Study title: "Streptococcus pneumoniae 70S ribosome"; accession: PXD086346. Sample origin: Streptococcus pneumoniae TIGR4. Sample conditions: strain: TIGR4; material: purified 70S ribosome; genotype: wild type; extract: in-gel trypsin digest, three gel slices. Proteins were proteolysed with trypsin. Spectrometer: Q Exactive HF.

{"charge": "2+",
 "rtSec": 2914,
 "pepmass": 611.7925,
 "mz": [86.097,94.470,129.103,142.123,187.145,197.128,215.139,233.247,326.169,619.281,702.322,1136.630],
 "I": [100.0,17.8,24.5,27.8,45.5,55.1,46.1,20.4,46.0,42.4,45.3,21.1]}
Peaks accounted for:
m/z 619.28: y5+
m/z 215.14: b2+
m/z 129.10: y1-H2O+
m/z 702.32: y6-CH4SO+
m/z 197.13: b2-H2O+
m/z 326.17: b3-H2O+
m/z 187.15: a2+
m/z 86.10: L/I immonium
Candidate: LTEIM[Oxidation]GDNWK (60%)